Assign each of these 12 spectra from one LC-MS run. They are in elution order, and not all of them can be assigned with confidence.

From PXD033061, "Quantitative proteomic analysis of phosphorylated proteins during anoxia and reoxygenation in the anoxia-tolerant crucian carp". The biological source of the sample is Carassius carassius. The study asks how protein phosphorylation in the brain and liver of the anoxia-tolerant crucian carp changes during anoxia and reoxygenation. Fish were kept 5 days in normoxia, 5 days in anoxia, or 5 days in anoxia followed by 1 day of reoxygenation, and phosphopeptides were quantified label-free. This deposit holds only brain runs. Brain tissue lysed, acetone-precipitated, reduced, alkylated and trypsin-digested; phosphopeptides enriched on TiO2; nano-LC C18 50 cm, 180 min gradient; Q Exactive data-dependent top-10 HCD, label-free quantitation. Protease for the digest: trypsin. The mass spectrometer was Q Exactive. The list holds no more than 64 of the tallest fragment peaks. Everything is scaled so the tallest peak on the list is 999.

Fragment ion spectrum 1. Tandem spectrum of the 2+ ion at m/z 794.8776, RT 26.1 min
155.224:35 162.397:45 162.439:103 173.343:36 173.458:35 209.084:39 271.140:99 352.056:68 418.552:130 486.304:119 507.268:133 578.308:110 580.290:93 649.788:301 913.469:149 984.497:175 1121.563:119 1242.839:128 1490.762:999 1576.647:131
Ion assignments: y4 486.304; b4 271.140; b6 +VH 507.268; b7 +A 578.308; y9-H3PO4 913.469; y10-H3PO4 984.497; y11-H3PO4 1121.563
Likeliest peptide: GAAAVHATGAES[Phospho]PTLR - more likely than not; or GAAAVHAT[Phospho]GAESPTLR - less likely
These differ only in where the modification sits.
From protein: Protein SOGA3 (LOC113060064, A0A6P6LJ97) | Protein positions: 59-74

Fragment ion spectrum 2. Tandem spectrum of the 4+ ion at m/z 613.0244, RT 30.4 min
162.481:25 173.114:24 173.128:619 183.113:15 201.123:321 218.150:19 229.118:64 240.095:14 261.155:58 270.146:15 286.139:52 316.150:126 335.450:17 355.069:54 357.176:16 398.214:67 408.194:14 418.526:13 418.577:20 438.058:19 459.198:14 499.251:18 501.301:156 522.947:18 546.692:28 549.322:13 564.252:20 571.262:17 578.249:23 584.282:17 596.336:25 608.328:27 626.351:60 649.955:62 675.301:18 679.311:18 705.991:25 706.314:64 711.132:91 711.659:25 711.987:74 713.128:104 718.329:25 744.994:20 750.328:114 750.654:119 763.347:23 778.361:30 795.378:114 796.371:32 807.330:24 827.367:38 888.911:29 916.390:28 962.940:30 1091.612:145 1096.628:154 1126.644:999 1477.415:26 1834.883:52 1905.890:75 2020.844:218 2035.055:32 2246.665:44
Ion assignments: y2 +NK 261.155; y3 +H 398.214; y5 +AD 584.282; y7 +PN 795.378; y14²⁺ 807.330; y19 2020.844; y20³⁺ +L 711.987; y21³⁺ +D 750.328; b2 +TV 201.123; b3 +D 316.150; y7-NH3 778.361; b2-H2O 183.113; a2 173.128; int DLG 286.139; int DLGA 357.176; int HYTG 459.198
Likeliest peptide: TVDLGAAAHYTGDKSS[Phospho]PNADHNK - about even; or TVDLGAAAHY[Phospho]TGDKSSPNADHNK - less likely; or TVDLGAAAHYTGDKS[Phospho]SPNADHNK - less likely; or TVDLGAAAHYT[Phospho]GDKSSPNADHNK - less likely
These differ only in where the modification sits.
From protein: Clathrin interactor 1-like (LOC113063888, A0A6P6M1V7) | Protein positions: 294-316

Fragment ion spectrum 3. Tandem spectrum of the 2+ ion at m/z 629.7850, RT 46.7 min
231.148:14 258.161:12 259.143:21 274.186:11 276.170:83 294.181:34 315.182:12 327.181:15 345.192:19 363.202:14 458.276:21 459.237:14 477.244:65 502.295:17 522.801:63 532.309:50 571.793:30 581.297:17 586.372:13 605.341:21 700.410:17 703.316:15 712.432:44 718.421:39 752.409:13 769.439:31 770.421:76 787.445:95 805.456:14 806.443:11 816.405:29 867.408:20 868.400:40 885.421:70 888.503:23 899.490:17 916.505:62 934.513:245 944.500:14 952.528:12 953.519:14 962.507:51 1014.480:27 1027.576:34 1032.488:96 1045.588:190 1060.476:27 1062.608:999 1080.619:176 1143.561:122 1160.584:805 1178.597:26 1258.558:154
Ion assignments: y2 +FK 294.181; y5 +KNS[Phospho] 703.316; y6 +L 816.405; b2 +KF 276.170; y3-H3PO4 363.202; y4-H3PO4 477.244; y5-H3PO4 605.341; y6-H3PO4 718.421; y7-H3PO4 885.421; y8-H3PO4 1032.488; b2-H2O 258.161; b2-NH3 259.143; b3-H3PO4 345.192; b4-H3PO4 458.276; b5-H3PO4 586.372; b6-H3PO4 700.410; b7-H3PO4 867.408; b8-H3PO4 1014.480; p 1258.558
Likeliest peptide: KFS[Phospho]LKNS[Phospho]FK - highly likely
Precursor error: -0.4 ppm | Bond coverage: 4 of 8 | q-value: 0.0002 | Residues the ladder does not order: K1-F2, K5-S7, F8-K9

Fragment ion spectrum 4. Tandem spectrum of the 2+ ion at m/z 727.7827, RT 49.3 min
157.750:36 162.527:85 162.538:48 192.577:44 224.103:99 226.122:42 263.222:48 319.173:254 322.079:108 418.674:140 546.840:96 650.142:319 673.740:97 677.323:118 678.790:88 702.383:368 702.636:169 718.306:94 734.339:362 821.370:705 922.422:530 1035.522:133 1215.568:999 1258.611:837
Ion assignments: y3 +GSR 319.173; y7 677.323; y8 +G 734.339; y9 +S 821.370; y10 +T 922.422; y11 +L 1035.522; b3-H3PO4 322.079; p-H3PO4²⁺ 678.790
Likeliest peptide: T[Phospho]AS[Phospho]LTSGGSVDGSR - highly likely
Precursor error: +1.5 ppm | Bond coverage: 6 of 13 | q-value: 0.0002 | Residues the ladder does not order: T1-S3, G8-D11, G12-R14

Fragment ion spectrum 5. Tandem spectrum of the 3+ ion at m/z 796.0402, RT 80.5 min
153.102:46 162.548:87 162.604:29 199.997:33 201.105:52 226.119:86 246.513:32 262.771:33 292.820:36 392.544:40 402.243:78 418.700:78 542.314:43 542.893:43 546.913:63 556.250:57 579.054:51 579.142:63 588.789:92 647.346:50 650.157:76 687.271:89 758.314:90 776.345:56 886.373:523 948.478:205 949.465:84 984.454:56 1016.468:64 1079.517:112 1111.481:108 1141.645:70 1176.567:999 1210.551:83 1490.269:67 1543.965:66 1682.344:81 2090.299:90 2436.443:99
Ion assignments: y3 +LNR 402.243; y9 948.478; y10 +M 1079.517; y11 +P 1176.567; y11²⁺ 588.789; b6 687.271; b7 +A 758.314; b8 +Q 886.373; b10 +PQ 1111.481; b10²⁺ 556.250; b11 +V 1210.551; int QP 226.119
Likeliest peptide: DDYGHVAQPQVPMGSSTVDLNR - highly likely
Precursor error: -1.3 ppm | Bond coverage: 8 of 21 | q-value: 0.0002 | Residues the ladder does not order: D1-V6, P9-Q10, G14-D19, L20-R22

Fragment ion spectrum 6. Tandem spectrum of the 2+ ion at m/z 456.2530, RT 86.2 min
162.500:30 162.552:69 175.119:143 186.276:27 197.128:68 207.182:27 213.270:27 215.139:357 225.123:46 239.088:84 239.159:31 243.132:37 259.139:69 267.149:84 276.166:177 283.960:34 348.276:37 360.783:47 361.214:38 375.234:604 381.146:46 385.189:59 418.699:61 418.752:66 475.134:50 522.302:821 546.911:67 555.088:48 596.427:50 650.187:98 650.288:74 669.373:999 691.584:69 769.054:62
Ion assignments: y1 +R 175.119; y2 +T 276.166; y3 +V 375.234; y4 +F 522.302; y5 +F 669.373; b2 +EL 243.132; y2-NH3 259.139; b2-H2O 225.123; a2 215.139
Likeliest peptide: ELFFVTR - almost certain
Precursor error: +0.2 ppm | Bond coverage: 5 of 6 | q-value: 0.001 | From protein: Disabled homolog 2-interacting protein-like isoform X1 (LOC113075862, A0A6P6N791) | Protein positions: 761-767 | Residues the ladder does not order: E1-L2

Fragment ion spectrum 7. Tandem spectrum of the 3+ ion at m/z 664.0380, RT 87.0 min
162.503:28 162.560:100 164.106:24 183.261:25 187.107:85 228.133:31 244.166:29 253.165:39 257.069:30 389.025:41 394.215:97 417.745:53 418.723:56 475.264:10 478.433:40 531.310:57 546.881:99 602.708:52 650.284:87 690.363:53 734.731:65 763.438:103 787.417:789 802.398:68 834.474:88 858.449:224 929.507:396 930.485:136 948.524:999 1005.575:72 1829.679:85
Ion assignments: y6 690.363; y7 +P 787.417; y7²⁺ 394.215; y8 +A 858.449; y9 +A 929.507; b7 763.438; b8 +A 834.474; b8²⁺ 417.745; b9 +N 948.524; b10²⁺ +I 531.310; y18-NH3²⁺ 930.485; b2-NH3 253.165; int SV 187.107; int NI 228.133
Likeliest peptide: IRPLPADANIAAPSVDELK - highly likely
Precursor error: +1.3 ppm | Bond coverage: 7 of 18 | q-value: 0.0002 | Residues the ladder does not order: I1-D7, S14-K19

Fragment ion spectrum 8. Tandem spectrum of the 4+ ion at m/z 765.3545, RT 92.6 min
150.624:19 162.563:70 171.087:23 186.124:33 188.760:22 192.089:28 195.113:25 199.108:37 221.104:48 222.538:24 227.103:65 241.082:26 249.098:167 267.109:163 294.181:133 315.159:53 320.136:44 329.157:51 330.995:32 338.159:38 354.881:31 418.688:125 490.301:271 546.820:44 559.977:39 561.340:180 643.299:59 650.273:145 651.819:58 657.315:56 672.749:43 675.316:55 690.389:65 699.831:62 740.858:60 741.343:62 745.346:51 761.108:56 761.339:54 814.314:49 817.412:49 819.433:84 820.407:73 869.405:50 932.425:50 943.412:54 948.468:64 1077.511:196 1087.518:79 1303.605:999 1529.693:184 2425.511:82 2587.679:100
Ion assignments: y2 +FK 294.181; y4 +PV 490.301; y5 +A 561.340; y6 +E 690.389; y7 +E 819.433; y8 +E 948.468; y9 +E 1077.511; y11 +PE 1303.605; b2 +EH 267.109; b6 675.316; y11-H2O²⁺ 643.299; b2-H2O 249.098; b3-H2O 320.136; b6-H2O 657.315; b6-H2O²⁺ 329.157; b15-H2O²⁺ 869.405; p-H3PO4⁴⁺ 740.858; p²⁺ 1529.693; int PE-CO 199.108; int PE 227.103
Likeliest peptide: EHALSHISDES[Phospho]LDKIPEEEEEAPVFK - about even; or EHALSHIS[Phospho]DESLDKIPEEEEEAPVFK - less likely; or EHALS[Phospho]HISDESLDKIPEEEEEAPVFK - less likely
These differ only in where the modification sits.
From protein: Phosphate transporter (LOC113096334, A0A6P6P942) | Protein positions: 250-275

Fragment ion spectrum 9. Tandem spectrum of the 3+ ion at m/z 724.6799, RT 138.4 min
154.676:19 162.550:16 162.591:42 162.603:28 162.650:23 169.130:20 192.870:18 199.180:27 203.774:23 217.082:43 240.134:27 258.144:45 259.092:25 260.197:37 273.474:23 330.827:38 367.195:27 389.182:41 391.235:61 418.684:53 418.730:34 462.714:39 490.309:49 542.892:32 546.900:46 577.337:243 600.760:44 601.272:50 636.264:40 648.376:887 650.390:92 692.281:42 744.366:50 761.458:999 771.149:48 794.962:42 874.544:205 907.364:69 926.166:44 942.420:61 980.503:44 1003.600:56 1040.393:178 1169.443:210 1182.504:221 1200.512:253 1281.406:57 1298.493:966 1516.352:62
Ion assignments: y2 +IK 260.197; y3 +M 391.235; y4 +V 490.309; y5 +S 577.337; y6 +A 648.376; y7 +L 761.458; y8 +I 874.544; b7 744.366; b9 +T[Phospho]D 1040.393; b10 +E 1169.443; b11 +E 1298.493; b8-H2O 907.364; b9-H3PO4 942.420; b11-H3PO4 1200.512; b11-H3PO4²⁺ 600.760; int ASV-H2O 240.134; int ASV 258.144; int EE 259.092
Likeliest peptide: SNSGRELT[Phospho]DEEILASVMIK - about even; or S[Phospho]NSGRELTDEEILASVMIK - less likely; or SNS[Phospho]GRELTDEEILASVMIK - less likely
These differ only in where the modification sits.
From protein: WD repeat-containing protein 44 (LOC113076767, A0A6P6N7Q6) | Protein positions: 332-350

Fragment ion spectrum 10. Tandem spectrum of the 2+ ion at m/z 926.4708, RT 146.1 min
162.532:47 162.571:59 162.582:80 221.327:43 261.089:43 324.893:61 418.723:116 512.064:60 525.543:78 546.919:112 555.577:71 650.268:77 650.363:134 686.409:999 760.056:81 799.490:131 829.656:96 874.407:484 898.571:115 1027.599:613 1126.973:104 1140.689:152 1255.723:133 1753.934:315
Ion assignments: y6 686.409; y7 +I 799.490; y8 +V 898.571; y9 +E 1027.599; y10 +I 1140.689; y11 +D 1255.723
Likeliest peptide: TAS[Phospho]GSLDIEVIPVTIEK - less likely; or TASGS[Phospho]LDIEVIPVTIEK - less likely; or T[Phospho]ASGSLDIEVIPVTIEK - less likely
These differ only in where the modification sits.
From protein: Formin-like protein 1 (LOC113097172, A0A6P6PC64) | Protein positions: 525-541

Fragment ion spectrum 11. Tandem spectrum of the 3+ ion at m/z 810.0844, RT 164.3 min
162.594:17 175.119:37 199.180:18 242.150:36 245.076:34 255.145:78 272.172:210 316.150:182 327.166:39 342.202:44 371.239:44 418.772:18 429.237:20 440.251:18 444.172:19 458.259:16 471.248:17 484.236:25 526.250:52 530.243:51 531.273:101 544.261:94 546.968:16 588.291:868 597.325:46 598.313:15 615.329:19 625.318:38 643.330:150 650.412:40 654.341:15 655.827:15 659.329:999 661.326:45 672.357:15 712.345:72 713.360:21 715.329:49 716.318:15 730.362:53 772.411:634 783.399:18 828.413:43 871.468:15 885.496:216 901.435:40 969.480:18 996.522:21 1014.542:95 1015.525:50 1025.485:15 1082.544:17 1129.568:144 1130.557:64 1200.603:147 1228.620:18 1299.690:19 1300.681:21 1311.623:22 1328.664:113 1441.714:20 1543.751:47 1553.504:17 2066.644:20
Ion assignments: y1 +R 175.119; y2 +P 272.172; y3 +V 371.239; y4 +C[Carbamidomethyl] 531.273; y5 +G 588.291; y6 +A 659.329; y7 +I 772.411; y8 +L 885.496; y9 +E 1014.542; y10 +D 1129.568; y11 +A 1200.603; y12 +Q 1328.664; b3 +SDL 316.150; b4 +L 429.237; b5 +D 544.261; b6 +V 643.330; b7 +S 730.362; b13 1299.690; b15 +DE 1543.751; y2-NH3 255.145; y9-H2O 996.522; y12-H2O²⁺ 655.827; b5-H2O 526.250; b6-H2O 625.318; b7-H2O 712.345; b10-H2O 969.480; int LQ 242.150; int DE 245.076; int DLL 342.202; int QADE 444.172; int DELI 471.248
Likeliest peptide: SDLLDVSVSALQADELIAGC[Carbamidomethyl]VPR - almost certain
Precursor error: -0.1 ppm | Bond coverage: 17 of 22 | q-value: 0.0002 | Residues the ladder does not order: S1-L3, V8-L11

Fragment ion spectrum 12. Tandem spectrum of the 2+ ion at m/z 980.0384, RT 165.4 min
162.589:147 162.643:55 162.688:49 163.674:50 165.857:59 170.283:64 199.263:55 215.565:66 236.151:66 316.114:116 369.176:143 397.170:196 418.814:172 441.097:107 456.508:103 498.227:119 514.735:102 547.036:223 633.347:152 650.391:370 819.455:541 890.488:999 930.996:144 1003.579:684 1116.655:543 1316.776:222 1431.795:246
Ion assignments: y6 633.347; y8 +SV 819.455; y9 +A 890.488; y10 +L 1003.579; y11 +L 1116.655; y13 +SL 1316.776; y14 +D 1431.795; b3 +EEG 316.114; b4-H2O 397.170
Likeliest peptide: EEGVLDSLLLASVSQLSAK - highly likely
Precursor error: +2.6 ppm | Bond coverage: 8 of 18 | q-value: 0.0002 | From protein: Centrosomal protein of 170 kDa isoform X1 (cep170ab, A0A6P6NT02) | Protein positions: 1195-1213 | Residues the ladder does not order: E1-G3, V4-L5, S7-L8, S12-V13, S14-K19